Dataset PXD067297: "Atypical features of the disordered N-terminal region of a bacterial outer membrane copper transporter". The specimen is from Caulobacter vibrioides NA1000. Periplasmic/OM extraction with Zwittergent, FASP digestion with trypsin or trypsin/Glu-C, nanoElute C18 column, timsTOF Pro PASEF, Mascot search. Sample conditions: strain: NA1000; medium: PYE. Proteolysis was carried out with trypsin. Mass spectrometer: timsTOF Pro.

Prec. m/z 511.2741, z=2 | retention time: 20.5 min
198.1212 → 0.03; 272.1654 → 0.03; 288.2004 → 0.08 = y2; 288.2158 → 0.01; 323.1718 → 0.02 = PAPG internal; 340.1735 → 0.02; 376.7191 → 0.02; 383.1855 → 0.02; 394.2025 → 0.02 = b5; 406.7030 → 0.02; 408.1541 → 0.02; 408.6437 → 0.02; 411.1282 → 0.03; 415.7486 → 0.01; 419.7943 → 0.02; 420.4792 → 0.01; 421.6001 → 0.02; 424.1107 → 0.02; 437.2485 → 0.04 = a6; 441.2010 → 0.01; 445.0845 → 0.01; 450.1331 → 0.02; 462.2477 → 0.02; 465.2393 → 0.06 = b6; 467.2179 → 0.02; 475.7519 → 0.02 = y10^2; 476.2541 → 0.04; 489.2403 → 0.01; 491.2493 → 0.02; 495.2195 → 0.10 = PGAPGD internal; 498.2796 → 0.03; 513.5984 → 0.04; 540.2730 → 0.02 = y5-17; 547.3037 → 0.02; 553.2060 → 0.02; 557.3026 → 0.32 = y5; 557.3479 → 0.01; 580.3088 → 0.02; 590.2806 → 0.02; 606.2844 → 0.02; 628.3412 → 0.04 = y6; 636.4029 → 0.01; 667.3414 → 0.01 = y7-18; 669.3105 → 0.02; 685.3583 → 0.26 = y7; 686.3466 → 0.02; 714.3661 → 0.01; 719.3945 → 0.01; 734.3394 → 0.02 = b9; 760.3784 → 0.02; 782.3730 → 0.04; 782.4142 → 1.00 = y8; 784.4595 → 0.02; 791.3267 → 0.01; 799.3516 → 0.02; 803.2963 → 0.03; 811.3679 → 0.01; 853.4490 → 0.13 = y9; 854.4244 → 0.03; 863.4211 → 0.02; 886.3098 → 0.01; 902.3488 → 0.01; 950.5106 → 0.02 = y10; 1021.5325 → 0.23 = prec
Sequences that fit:
1. APAPGAPGDLR (99%)
Modified residues: none; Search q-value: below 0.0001; From protein: Polysaccharide deacetylase cpaM (cpaM, A0A0H3CCI5); Organism: Caulobacter vibrioides; Peptide ends: one end was not made by the enzyme